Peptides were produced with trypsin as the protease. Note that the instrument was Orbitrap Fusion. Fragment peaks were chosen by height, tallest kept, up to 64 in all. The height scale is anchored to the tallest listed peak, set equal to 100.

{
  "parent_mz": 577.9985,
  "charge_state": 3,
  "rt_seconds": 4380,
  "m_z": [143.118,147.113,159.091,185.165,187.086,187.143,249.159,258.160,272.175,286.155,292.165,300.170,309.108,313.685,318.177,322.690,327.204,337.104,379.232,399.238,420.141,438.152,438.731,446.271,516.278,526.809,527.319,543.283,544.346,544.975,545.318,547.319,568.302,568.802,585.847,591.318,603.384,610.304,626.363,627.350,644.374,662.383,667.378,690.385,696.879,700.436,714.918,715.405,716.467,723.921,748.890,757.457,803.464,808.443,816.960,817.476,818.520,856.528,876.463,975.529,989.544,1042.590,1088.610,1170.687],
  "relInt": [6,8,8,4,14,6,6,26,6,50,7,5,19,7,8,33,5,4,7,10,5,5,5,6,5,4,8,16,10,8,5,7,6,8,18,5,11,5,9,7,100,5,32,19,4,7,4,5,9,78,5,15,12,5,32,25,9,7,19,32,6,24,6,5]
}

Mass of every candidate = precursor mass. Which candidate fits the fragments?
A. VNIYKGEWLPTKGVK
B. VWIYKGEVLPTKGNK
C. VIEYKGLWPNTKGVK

Answer B: VWIYKGEVLPTKGNK.

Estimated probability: 99%
Labelled peaks:
| m/z | ion |
|---|---|
| 147.113 | y1 |
| 318.177 | y3 |
| 446.271 | y4 |
| 547.319 | y5 |
| 644.374 | y6 |
| 322.690 | y6++ |
| 757.457 | y7 |
| 379.232 | y7++ |
| 856.528 | y8 |
| 1042.590 | y10 |
| 1170.687 | y11 |
| 585.847 | y11++ |
| 667.378 | y12++ |
| 723.921 | y13++ |
| 816.960 | y14++ |
| 544.975 | y14+++ |
| 286.155 | b2 |
| 399.238 | b3 |
| 876.463 | b7 |
| 438.731 | b7++ |
| 975.529 | b8 |
| 1088.610 | b9 |
| 300.170 | y3-H2O |
| 626.363 | y6-H2O |
| 627.350 | y6-NH3 |
| 313.685 | y6-H2O++ |
| 714.918 | y13-H2O++ |
| 715.405 | y13-NH3++ |
| 808.443 | y14-NH3++ |
| 258.160 | a2 |
| 292.165 | int YK |
| 327.204 | int PTK |
| 159.091 | Imm-W |